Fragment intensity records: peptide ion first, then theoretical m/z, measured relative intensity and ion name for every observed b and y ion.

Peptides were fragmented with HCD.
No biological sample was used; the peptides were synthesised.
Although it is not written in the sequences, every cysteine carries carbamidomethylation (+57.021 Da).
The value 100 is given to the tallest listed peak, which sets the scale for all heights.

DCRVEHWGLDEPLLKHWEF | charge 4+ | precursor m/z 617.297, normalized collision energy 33
699.299 ... 100% b_11(2+)
634.777 ... 77% b_10(2+)
166.086 ... 63% y_1
797.336 ... 42% b_6
520.722 ... 31% b_8(2+)
399.172 ... 30% b_6(2+)
577.264 ... 28% b_9(2+)
385.178 ... 26% b_9(3+)
660.277 ... 22% b_5
657.330 ... 20% y_10(2+)
535.295 ... 18% y_8(2+)
492.211 ... 18% b_7(2+)
746.362 ... 14% y_5
859.446 ... 14% y_6
747.825 ... 12% b_12(2+)
662.660 ... 12% b_16(3+)
804.367 ... 11% b_13(2+)
724.686 ... 10% b_17(3+)
742.383 ... 8% y_12(2+)
767.701 ... 6% b_18(3+)
835.422 ... 5% y_13(2+)
1069.583 ... 4% y_8
430.227 ... 4% y_6(2+)
432.166 ... 4% b_3
860.909 ... 3% b_14(2+)
531.234 ... 3% b_4
423.521 ... 3% b_10(3+)
599.816 ... 3% y_9(2+)
983.415 ... 3% b_7
924.957 ... 3% b_15(2+)
972.530 ... 3% y_7
295.129 ... 3% y_2
481.208 ... 2% y_3
276.065 ... 2% b_2
1268.548 ... 2% b_10
486.769 ... 1% y_7(2+)
373.685 ... 1% y_5(2+)
330.642 ... 1% b_5(2+)
557.284 ... 1% y_13(3+)

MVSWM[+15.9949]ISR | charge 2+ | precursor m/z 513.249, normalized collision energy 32
795.382 ... 100% y_6
231.116 ... 28% b_2
522.270 ... 23% y_4
708.350 ... 16% y_5
894.450 ... 13% y_7
175.119 ... 12% y_1
375.235 ... 11% y_3
318.148 ... 7% b_3
262.151 ... 7% y_2
354.679 ... 6% y_5(2+)
504.228 ... 5% b_4
398.195 ... 3% y_6(2+)
447.729 ... 2% y_7(2+)
261.639 ... 1% y_4(2+)

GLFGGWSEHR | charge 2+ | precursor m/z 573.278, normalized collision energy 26
488.225 ... 100% y_8(2+)
828.375 ... 51% y_7
975.443 ... 27% y_8
771.353 ... 18% y_6
414.691 ... 17% y_7(2+)
528.253 ... 15% y_4
312.178 ... 11% y_2
171.113 ... 11% b_2
714.332 ... 10% y_5
175.119 ... 6% y_1
386.180 ... 6% y_6(2+)
318.181 ... 5% b_3
544.767 ... 4% y_9(2+)
441.220 ... 4% y_3
971.437 ... 3% b_9
375.203 ... 3% b_4
618.303 ... 2% b_6
432.224 ... 2% b_5
357.670 ... 2% y_5(2+)
834.378 ... 1% b_8

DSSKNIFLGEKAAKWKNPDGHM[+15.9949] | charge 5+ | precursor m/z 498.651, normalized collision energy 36
566.619 ... 100% y_15(3+)
528.924 ... 88% y_14(3+)
645.320 ... 88% b_6
166.053 ... 86% y_1
532.236 ... 80% b_5
572.213 ... 72% y_5
360.134 ... 37% y_3
418.193 ... 31% b_4
686.256 ... 26% y_6
286.610 ... 25% y_5(2+)
203.066 ... 25% b_2
615.642 ... 24% y_16(3+)
635.803 ... 22% y_11(2+)
303.112 ... 15% y_2
600.285 ... 15% y_10(2+)
792.389 ... 14% b_7
792.883 ... 12% y_14(2+)
699.851 ... 12% y_12(2+)
466.903 ... 12% y_12(3+)
475.161 ... 10% y_4
500.719 ... 10% y_8(2+)
407.679 ... 9% y_7(2+)
691.351 ... 8% y_18(3+)
764.372 ... 7% y_13(2+)
814.351 ... 7% y_7
564.766 ... 6% y_9(2+)
509.917 ... 6% y_13(3+)
343.632 ... 6% y_6(2+)
272.122 ... 5% y_7(3+)
849.425 ... 4% y_15(2+)
922.959 ... 3% y_16(2+)
1000.431 ... 3% y_8
497.272 ... 3% b_14(3+)
266.622 ... 2% b_5(2+)
396.698 ... 2% b_7(2+)
290.098 ... 2% b_3

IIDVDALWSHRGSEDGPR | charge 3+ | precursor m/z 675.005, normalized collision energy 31
898.919 ... 100% y_16(2+)
329.193 ... 29% y_3
791.871 ... 27% y_14(2+)
841.406 ... 23% y_15(2+)
955.461 ... 21% y_17(2+)
734.358 ... 21% y_13(2+)
342.202 ... 12% b_3
227.175 ... 12% b_2
642.297 ... 8% y_11(2+)
698.839 ... 5% y_12(2+)
549.258 ... 4% y_10(2+)
444.220 ... 3% y_4
175.119 ... 2% y_1
505.742 ... 1% y_9(2+)
556.298 ... 1% b_5
627.335 ... 1% b_6
717.316 ... 1% y_7

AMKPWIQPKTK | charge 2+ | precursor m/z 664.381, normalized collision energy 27
997.583 ... 100% y_8
563.343 ... 27% y_9(2+)
473.308 ... 19% y_4
499.295 ... 14% y_8(2+)
855.455 ... 6% b_7
900.530 ... 5% y_7
147.113 ... 5% y_1
248.160 ... 5% y_2
727.396 ... 5% b_6
714.451 ... 4% y_6
1080.602 ... 4% b_9
203.085 ... 3% b_2
1125.678 ... 3% y_9
331.180 ... 3% b_3
601.367 ... 3% y_5

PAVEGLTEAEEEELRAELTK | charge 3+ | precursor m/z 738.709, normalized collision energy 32
169.097 ... 100% b_2
268.166 ... 35% b_3
909.460 ... 31% y_16(2+)
973.981 ... 26% y_17(2+)
824.407 ... 22% y_14(2+)
248.160 ... 20% y_2
1023.516 ... 19% y_18(2+)
397.208 ... 18% b_4
147.113 ... 13% y_1
1059.034 ... 13% y_19(2+)
361.245 ... 10% y_3
773.883 ... 8% y_13(2+)
1417.717 ... 7% y_12
454.230 ... 7% b_5
1346.680 ... 7% y_11
1217.637 ... 7% y_10
880.949 ... 7% y_15(2+)
1088.595 ... 5% y_9
717.425 ... 5% y_6
830.509 ... 5% y_7
567.314 ... 4% b_6
959.552 ... 4% y_8
561.324 ... 4% y_5
1647.807 ... 3% y_14
609.322 ... 3% y_10(2+)
1546.760 ... 3% y_13
673.844 ... 3% y_11(2+)
415.758 ... 3% y_7(2+)
544.801 ... 3% y_9(2+)
797.404 ... 2% b_8
927.442 ... 2% b_17(2+)
490.287 ... 2% y_4
668.361 ... 1% b_7
868.441 ... 1% b_9
480.280 ... 1% y_8(2+)
983.984 ... 1% b_18(2+)
997.484 ... 1% b_10
1034.508 ... 1% b_19(2+)
827.402 ... 1% b_15(2+)

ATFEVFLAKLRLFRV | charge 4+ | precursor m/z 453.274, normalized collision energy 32
631.908 ... 100% y_10(2+)
681.443 ... 72% y_11(2+)
745.964 ... 61% y_12(2+)
558.374 ... 33% y_9(2+)
501.832 ... 30% y_8(2+)
173.092 ... 9% b_2
546.668 ... 7% y_13(3+)
454.631 ... 7% y_11(3+)
421.608 ... 6% y_10(3+)
466.314 ... 5% y_7(2+)

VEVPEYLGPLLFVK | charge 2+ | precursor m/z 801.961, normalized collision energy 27
638.371 ... 100% y_11(2+)
229.118 ... 57% b_2
1275.735 ... 56% y_11
773.492 ... 26% y_7
687.905 ... 22% y_12(2+)
1049.639 ... 16% y_9
886.576 ... 13% y_8
328.187 ... 11% b_3
716.471 ... 7% y_6
1178.682 ... 6% y_10
393.250 ... 4% y_3
1374.803 ... 3% y_12
147.113 ... 2% y_1
717.345 ... 2% b_6
246.181 ... 2% y_2
830.429 ... 2% b_7
506.334 ... 2% y_4
554.282 ... 1% b_5
425.239 ... 1% b_4
1210.672 ... 1% b_11
525.323 ... 1% y_9(2+)
1357.740 ... 1% b_12
1503.846 ... 1% y_13
1097.588 ... 1% b_10
1456.809 ... 1% b_13
589.845 ... 1% y_10(2+)
619.418 ... 1% y_5
443.792 ... 1% y_8(2+)

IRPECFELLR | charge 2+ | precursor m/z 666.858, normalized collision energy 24
1063.524 ... 100% y_8
270.192 ... 48% b_2
175.119 ... 40% y_1
803.387 ... 31% b_6
932.429 ... 27% b_7
401.287 ... 26% y_3
532.266 ... 24% y_8(2+)
1158.598 ... 23% b_9
837.429 ... 17% y_6
496.288 ... 17% b_4
1045.514 ... 11% b_8
656.318 ... 8% b_5
523.260 ... 7% b_8(2+)

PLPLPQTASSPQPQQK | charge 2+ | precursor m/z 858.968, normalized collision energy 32
648.831 ... 100% y_12(2+)
1296.654 ... 87% y_12
211.144 ... 77% b_2
500.283 ... 57% y_4
308.197 ... 43% b_3
725.394 ... 33% y_6
1071.543 ... 30% y_10
899.458 ... 22% y_8
753.899 ... 18% y_14(2+)
421.281 ... 17% b_4
970.495 ... 15% y_9
1506.791 ... 14% y_14
275.171 ... 11% y_2
812.426 ... 11% y_7
147.113 ... 9% y_1
810.441 ... 8% y_15(2+)
1409.738 ... 7% y_13
705.373 ... 6% y_13(2+)
1217.652 ... 6% b_12
1199.601 ... 3% y_11

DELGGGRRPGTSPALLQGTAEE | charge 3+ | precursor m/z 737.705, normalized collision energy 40
732.881 ... 100% b_15(2+)
676.339 ... 63% b_14(2+)
148.060 ... 44% y_1
789.423 ... 36% b_16(2+)
245.077 ... 24% b_2
853.453 ... 17% b_17(2+)
932.487 ... 10% b_19(2+)
881.963 ... 10% b_18(2+)
592.294 ... 8% b_12(2+)
277.103 ... 6% y_2
841.427 ... 5% b_8
685.326 ... 4% b_7
640.821 ... 3% b_13(2+)
358.161 ... 3% b_3
348.140 ... 2% y_3

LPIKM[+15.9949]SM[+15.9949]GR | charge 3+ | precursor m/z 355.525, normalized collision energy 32
371.173 ... 100% y_6(2+)
613.243 ... 70% y_5
175.119 ... 60% y_1
466.208 ... 60% y_4
741.338 ... 45% y_6
211.144 ... 45% b_2
427.715 ... 42% y_7(2+)
232.140 ... 41% y_2
379.176 ... 16% y_3
476.241 ... 11% y_8(2+)
854.422 ... 9% y_7